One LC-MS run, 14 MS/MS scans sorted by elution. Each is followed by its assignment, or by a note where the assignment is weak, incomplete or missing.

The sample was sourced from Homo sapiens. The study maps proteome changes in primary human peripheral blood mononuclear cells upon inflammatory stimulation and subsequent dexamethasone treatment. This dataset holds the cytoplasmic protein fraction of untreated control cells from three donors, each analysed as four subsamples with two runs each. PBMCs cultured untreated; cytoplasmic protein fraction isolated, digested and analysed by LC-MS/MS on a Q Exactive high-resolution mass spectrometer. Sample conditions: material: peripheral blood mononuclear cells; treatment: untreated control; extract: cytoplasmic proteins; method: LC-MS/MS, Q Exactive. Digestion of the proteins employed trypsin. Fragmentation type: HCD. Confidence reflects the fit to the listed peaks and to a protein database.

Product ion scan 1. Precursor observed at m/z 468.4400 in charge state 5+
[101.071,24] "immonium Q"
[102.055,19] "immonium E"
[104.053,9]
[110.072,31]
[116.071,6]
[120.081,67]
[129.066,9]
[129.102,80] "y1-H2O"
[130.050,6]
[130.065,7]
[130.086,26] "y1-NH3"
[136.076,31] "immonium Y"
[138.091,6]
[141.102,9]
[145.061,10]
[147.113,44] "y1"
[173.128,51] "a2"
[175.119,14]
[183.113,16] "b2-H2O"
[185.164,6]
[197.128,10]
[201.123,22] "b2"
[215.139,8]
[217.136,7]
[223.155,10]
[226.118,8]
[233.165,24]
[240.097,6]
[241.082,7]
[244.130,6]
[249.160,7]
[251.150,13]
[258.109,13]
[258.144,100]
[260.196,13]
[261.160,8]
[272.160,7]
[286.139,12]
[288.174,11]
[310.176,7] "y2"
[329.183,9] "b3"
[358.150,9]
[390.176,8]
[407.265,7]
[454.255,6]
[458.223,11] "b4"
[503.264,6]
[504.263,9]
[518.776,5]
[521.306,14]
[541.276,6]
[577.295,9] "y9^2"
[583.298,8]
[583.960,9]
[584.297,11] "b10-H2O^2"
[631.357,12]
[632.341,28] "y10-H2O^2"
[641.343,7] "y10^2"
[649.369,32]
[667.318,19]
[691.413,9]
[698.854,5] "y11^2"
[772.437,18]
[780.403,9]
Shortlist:
- SIQEIQ(deam)ELDKDDESLRKYK (confidence 80%)
- SIQEIQELDKDDESLRKYK selected as M+1 (confidence 10%)
Measured neutral mass: 2337.164 Da

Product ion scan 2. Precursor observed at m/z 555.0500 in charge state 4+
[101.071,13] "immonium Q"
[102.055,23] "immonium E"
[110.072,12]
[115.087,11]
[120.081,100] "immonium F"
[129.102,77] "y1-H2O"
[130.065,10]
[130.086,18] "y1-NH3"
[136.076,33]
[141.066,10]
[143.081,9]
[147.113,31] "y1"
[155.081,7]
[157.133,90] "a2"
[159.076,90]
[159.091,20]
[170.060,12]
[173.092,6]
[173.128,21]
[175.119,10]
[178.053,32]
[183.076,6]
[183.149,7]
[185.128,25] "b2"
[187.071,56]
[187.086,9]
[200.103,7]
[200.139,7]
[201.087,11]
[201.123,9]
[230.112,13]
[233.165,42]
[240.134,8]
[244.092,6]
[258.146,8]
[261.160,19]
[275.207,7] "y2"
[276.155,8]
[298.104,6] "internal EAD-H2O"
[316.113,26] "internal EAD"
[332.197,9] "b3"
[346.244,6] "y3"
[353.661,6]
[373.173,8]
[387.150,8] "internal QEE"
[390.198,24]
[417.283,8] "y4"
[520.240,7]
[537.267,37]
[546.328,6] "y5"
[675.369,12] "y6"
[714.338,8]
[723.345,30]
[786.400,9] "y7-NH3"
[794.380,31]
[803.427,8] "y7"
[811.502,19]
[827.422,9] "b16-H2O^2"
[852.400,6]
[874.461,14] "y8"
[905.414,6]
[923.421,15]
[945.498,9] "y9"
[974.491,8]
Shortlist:
- AIFLAAQ(deam)KEADLAAQEEAAKK (confidence 90%)
- AIFLAAQKEADLAAQEEAAKK selected as M+1 (confidence 5%)
Modifications: deamidation on Q7 | Theoretical neutral mass: 2216.1689 Da | Bond coverage: 11 of 20 | Measured neutral mass: 2216.171 Da

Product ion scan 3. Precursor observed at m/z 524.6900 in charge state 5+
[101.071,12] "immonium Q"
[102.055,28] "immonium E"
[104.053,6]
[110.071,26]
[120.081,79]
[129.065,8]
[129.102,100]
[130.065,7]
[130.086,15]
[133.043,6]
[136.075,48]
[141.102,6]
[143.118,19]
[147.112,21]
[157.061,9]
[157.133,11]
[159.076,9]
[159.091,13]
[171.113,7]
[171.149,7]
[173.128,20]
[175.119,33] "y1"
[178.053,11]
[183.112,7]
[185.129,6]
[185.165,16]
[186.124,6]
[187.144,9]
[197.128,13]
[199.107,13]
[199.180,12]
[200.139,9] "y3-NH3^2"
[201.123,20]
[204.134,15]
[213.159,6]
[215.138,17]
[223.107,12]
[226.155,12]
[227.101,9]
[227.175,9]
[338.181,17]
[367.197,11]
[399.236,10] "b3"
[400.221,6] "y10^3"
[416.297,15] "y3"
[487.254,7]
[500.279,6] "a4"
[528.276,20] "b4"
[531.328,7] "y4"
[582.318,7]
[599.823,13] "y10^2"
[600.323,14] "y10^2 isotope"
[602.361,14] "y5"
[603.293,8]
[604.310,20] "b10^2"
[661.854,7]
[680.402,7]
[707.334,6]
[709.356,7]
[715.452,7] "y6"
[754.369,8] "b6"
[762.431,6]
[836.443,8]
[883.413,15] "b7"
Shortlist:
- RLEEPEEPKVLTPEEQLADKLR (confidence 90%)
Modifications: none | Theoretical neutral mass: 2618.3915 Da | Bond coverage: 11 of 21 | Measured neutral mass: 2618.414 Da

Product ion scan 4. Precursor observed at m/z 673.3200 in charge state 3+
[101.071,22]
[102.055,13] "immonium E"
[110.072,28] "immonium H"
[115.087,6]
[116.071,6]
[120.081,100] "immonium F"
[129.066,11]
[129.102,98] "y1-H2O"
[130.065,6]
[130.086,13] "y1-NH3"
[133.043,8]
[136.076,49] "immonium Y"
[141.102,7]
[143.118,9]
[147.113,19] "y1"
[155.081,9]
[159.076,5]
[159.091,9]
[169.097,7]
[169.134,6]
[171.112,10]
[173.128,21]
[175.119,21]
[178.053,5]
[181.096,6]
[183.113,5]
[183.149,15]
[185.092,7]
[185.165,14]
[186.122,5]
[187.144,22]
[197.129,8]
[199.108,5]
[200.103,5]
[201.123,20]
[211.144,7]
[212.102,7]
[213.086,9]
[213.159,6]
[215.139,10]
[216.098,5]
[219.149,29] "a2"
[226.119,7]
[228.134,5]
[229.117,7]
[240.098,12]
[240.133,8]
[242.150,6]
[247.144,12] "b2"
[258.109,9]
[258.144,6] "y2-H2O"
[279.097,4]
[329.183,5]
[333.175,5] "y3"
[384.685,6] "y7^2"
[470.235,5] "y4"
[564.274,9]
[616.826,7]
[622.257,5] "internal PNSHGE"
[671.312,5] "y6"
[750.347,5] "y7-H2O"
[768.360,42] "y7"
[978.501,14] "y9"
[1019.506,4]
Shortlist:
- FVEQ(deam)LGSYDPLPNSHGEK (confidence 85%)
- FVEQLGSYDPLPNSHGEK selected as M+1 (confidence 5%)
Modifications: deamidation on Q4 | Theoretical neutral mass: 2016.9429 Da | Bond coverage: 7 of 17 | Measured neutral mass: 2016.938 Da

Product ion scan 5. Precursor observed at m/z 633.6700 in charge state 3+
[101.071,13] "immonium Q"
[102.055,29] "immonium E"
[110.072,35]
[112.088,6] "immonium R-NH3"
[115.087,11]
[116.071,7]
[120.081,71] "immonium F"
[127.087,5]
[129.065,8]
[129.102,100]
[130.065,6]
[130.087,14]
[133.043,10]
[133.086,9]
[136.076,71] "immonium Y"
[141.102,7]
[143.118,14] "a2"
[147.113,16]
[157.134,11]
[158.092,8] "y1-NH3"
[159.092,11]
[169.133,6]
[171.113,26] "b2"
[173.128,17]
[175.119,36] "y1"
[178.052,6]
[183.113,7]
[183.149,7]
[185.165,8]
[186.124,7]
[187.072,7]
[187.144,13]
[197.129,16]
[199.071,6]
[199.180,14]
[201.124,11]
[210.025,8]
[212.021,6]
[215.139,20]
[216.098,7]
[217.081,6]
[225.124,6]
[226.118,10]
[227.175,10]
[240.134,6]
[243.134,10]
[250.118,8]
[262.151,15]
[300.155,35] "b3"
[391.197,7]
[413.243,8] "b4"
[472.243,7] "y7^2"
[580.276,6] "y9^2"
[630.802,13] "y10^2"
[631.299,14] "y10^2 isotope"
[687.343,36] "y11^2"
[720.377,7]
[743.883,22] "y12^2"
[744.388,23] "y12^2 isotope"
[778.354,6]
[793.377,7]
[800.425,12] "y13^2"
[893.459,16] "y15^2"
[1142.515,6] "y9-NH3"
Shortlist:
- LGELILTSESSRYQFR (confidence 99%)
Modifications: none | Theoretical neutral mass: 1897.9898 Da | Bond coverage: 9 of 15 | Measured neutral mass: 1897.988 Da

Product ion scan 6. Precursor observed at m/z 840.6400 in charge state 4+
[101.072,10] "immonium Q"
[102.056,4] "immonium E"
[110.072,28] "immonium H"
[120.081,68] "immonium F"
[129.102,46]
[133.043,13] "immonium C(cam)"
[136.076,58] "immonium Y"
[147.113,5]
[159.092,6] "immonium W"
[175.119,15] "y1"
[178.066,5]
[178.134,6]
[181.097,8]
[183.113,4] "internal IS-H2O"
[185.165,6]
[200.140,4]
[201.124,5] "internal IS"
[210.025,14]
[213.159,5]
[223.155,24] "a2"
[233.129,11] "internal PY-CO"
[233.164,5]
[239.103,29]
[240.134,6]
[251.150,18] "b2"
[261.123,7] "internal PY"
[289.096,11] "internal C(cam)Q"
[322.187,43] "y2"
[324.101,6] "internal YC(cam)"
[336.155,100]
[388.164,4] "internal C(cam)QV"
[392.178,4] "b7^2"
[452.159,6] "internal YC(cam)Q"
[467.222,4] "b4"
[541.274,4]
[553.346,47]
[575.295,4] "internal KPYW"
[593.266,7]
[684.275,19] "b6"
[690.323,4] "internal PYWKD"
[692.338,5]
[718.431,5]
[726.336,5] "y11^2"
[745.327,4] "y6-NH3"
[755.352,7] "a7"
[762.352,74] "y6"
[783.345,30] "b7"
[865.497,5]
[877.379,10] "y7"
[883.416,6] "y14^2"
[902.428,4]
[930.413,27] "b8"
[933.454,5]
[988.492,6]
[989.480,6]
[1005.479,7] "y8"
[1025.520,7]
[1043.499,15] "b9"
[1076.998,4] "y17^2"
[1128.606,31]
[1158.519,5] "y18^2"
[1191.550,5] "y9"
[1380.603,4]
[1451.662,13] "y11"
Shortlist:
- HISEGC(cam)VFIYC(cam)QVGEKPYWKDPNNDFR selected as M+1 (confidence 90%)
Modifications: carbamidomethylation on C6 and carbamidomethylation on C11 | Theoretical neutral mass: 3357.5336 Da | Bond coverage: 15 of 26 | Measured neutral mass: 3358.531 Da (M+1 peak)

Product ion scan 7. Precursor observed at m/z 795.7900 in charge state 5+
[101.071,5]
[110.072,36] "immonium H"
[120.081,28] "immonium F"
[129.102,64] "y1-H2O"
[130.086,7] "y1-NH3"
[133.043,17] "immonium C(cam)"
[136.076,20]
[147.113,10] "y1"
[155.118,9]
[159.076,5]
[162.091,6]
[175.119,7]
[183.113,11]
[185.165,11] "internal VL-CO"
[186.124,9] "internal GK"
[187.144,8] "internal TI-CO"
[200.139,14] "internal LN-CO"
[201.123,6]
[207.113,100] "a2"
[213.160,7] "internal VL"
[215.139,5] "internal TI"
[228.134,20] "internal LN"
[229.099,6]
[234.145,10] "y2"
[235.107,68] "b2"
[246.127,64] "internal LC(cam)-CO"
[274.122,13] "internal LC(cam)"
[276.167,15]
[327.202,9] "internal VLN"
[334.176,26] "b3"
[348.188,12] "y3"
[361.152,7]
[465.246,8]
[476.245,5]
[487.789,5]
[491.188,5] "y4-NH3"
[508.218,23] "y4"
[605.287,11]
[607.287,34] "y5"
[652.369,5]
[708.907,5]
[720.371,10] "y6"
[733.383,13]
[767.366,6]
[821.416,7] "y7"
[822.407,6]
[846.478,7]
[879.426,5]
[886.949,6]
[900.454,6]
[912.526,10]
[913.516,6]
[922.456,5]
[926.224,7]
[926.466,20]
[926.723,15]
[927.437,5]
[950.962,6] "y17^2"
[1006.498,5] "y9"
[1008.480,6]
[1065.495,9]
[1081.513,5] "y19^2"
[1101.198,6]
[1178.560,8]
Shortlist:
- SFVLNLGKDSNNLC(cam)LHFNPRFNAHGDANTIVC(cam)NSK selected as M+1 (confidence 80%)
Measured neutral mass: 3973.914 Da (M+1 peak)

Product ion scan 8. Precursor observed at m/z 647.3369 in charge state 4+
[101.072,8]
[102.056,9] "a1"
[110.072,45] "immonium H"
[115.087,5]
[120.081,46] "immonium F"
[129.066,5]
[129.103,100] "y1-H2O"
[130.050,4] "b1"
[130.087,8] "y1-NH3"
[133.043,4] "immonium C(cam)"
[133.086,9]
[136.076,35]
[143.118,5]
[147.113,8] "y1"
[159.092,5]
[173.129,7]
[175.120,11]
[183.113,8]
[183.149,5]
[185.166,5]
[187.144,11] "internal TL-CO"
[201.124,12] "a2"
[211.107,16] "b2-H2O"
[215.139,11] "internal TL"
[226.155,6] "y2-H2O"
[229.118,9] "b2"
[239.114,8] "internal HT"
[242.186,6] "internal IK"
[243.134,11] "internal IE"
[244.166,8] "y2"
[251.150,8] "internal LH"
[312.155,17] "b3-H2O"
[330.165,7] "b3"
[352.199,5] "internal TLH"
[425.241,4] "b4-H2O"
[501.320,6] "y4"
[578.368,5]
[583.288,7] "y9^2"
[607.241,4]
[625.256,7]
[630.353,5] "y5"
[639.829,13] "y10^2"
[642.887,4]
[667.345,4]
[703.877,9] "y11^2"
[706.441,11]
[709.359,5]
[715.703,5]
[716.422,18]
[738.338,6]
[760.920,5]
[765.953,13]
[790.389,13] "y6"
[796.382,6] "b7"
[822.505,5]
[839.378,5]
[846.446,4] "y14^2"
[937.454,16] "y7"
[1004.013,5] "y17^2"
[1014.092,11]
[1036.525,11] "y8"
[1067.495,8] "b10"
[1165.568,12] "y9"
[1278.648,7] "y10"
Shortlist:
- (ac)-SVTLHTDVGDIKIEVFC(cam)ERTPK (confidence 99%)
Modifications: acetylation on the N-terminus and carbamidomethylation on C17 | Theoretical neutral mass: 2585.3159 Da | Bond coverage: 17 of 21 | Measured neutral mass: 2585.318 Da

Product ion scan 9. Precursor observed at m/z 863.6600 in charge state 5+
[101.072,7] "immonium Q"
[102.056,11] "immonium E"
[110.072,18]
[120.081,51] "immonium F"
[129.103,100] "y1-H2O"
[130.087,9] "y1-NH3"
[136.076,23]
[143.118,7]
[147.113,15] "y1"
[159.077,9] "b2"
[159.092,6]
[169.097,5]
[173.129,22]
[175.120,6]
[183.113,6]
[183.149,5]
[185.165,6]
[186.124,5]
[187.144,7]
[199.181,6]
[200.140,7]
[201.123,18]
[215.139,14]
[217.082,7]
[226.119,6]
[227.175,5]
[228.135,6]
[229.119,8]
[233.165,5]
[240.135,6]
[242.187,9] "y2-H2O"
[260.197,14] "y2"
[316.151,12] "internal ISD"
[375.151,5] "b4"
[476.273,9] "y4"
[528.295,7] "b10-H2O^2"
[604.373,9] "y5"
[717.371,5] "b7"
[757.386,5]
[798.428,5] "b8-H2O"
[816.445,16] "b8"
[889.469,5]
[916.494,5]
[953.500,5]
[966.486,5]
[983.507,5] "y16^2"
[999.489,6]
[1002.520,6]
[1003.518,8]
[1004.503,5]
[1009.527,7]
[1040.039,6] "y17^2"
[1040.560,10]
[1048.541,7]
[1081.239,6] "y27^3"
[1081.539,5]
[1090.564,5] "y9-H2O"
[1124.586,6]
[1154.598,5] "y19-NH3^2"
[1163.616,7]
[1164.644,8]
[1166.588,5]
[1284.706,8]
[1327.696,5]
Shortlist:
- TGTDKTLVKEVVQN(deam)FAKEFVISDRKELEEDFIKSELK (confidence 50%)
- TGTDKTLVKEVVQ(deam)NFAKEFVISDRKELEEDFIKSELK (confidence 35%)
- TGTDKTLVKEVVQNFAKEFVISDRKELEEDFIKSELK selected as M+1 (confidence 5%)
Measured neutral mass: 4313.264 Da

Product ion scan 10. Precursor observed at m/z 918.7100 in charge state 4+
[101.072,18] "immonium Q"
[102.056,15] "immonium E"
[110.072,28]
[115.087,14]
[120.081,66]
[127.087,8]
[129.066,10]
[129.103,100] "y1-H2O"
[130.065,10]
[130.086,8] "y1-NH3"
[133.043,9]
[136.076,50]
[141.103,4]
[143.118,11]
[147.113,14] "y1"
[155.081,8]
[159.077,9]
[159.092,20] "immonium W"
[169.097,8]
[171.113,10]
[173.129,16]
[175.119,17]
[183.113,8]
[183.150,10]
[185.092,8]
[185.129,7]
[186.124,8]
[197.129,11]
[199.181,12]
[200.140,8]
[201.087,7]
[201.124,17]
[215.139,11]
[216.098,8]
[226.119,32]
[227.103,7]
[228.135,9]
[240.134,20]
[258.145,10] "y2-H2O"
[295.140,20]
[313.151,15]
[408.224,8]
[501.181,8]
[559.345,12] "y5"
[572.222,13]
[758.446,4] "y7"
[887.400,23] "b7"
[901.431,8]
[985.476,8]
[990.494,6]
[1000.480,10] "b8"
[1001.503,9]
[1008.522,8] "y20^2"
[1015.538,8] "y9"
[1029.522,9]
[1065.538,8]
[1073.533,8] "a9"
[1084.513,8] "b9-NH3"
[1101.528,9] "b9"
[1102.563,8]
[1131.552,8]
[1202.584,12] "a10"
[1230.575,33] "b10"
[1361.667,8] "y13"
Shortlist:
- VWSRNEDITEPQ(deam)SILAAAEKAGMSAEQAQGLLEK (confidence 70%)
- VWSRNEDITEPQSILAAAEKAGMSAEQAQGLLEK selected as M+1 (confidence 20%)
Measured neutral mass: 3670.811 Da

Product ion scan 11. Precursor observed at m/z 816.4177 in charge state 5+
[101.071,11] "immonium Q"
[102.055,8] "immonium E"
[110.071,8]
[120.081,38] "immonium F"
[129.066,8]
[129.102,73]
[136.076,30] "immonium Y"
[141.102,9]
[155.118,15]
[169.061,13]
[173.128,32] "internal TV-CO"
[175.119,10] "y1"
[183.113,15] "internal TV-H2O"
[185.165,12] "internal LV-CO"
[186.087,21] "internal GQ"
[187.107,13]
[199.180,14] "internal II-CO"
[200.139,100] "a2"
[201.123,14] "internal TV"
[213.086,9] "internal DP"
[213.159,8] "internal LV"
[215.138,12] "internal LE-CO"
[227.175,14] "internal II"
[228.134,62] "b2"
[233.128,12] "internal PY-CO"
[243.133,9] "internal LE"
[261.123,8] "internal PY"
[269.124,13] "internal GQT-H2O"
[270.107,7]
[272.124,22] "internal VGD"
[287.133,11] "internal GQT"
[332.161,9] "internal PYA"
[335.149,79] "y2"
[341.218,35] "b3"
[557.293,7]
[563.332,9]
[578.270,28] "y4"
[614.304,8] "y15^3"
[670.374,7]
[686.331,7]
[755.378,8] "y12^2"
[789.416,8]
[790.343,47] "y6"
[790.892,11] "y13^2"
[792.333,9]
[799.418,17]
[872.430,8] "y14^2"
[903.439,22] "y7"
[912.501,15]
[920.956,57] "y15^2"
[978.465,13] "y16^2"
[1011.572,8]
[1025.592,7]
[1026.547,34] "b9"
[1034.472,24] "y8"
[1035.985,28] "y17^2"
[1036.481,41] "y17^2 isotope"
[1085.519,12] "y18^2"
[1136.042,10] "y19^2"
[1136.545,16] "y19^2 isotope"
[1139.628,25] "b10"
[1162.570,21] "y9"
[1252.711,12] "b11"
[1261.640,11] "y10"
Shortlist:
- NIILEEGKEILVGDVGQTVDDPYATFVKMLPDKDC(cam)R (confidence 99%)
Modifications: carbamidomethylation on C35 | Theoretical neutral mass: 4077.0439 Da | Bond coverage: 21 of 35 | Measured neutral mass: 4077.052 Da

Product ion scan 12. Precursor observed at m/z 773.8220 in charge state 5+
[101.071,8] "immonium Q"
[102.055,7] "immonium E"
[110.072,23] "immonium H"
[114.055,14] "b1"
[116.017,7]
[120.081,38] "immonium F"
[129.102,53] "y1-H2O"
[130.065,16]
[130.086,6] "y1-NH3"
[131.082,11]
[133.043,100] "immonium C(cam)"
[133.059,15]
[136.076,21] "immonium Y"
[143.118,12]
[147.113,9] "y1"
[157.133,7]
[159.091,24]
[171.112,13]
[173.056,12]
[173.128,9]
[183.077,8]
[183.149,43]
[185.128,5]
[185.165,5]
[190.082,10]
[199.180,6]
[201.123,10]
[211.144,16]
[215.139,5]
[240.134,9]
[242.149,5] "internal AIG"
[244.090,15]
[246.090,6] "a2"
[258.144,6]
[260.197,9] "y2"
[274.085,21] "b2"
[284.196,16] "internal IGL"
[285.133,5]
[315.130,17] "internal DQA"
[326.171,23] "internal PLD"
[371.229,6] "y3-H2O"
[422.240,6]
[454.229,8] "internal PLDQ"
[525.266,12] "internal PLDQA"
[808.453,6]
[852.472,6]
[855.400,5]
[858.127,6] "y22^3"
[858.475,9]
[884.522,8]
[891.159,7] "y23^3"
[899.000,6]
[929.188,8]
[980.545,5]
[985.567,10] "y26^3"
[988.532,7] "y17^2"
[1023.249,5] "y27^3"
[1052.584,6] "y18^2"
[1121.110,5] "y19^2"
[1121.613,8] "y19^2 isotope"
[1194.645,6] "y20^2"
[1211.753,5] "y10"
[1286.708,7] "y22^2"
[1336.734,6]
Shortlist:
- (ac)-AC(cam)PLDQAIGLLVAIFHKYSGREGDKHTLSKKELK (confidence 90%)
Modifications: acetylation on the N-terminus and carbamidomethylation on C2 | Theoretical neutral mass: 3864.0720 Da | Bond coverage: 13 of 33 | Measured neutral mass: 3864.074 Da

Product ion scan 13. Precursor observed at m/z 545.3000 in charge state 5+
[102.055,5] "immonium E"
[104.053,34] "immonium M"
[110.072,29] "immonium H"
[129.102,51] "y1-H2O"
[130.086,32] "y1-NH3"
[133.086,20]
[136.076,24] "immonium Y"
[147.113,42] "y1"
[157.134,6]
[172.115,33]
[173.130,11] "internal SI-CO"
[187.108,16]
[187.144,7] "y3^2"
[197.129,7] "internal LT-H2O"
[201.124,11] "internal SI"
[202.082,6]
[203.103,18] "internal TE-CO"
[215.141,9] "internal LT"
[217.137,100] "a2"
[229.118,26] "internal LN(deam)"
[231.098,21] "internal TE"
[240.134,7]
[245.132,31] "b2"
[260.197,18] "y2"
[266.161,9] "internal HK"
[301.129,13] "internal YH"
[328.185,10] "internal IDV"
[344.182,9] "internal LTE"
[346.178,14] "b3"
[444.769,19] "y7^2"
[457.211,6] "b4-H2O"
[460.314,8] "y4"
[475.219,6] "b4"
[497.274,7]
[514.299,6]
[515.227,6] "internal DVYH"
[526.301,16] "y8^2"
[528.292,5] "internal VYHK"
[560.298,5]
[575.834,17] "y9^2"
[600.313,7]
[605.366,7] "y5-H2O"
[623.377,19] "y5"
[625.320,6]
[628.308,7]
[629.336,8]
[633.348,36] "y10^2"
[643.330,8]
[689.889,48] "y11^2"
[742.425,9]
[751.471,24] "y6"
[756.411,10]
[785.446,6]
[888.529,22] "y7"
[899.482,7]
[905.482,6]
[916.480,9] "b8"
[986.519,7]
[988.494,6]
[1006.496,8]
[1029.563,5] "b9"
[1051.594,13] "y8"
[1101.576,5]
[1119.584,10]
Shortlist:
- MLTELEKALN(deam)SIIDVYHKYSLIK (confidence 95%)
Modifications: deamidation on N10 | Theoretical neutral mass: 2721.4663 Da | Bond coverage: 16 of 22 | Measured neutral mass: 2721.464 Da

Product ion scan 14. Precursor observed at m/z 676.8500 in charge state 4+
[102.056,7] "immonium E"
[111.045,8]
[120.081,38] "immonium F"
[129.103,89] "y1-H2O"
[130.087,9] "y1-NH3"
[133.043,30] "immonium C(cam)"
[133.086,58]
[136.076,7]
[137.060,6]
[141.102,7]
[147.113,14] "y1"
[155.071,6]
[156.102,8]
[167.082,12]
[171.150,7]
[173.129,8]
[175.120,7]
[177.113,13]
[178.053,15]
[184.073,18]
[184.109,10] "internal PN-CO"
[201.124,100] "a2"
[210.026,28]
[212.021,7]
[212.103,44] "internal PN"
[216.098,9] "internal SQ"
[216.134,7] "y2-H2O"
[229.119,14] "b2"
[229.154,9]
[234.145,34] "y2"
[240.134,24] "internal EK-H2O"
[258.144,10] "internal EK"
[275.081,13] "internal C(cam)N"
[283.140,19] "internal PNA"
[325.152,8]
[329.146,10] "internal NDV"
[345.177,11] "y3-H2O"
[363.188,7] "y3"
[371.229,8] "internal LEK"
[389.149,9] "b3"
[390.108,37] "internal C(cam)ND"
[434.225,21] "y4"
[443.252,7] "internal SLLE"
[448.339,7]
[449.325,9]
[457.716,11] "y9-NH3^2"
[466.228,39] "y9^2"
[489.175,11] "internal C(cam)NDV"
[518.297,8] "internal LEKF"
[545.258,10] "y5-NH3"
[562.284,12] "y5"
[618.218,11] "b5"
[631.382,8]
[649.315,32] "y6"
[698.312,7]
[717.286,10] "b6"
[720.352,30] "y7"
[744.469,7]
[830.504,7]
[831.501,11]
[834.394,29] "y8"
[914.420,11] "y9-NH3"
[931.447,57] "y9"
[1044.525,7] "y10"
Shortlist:
- DIC(cam)NDVLSLLEKFLIPNASQAESK (confidence 99%)
Modifications: carbamidomethylation on C3 | Theoretical neutral mass: 2703.3789 Da | Bond coverage: 14 of 23 | Measured neutral mass: 2703.371 Da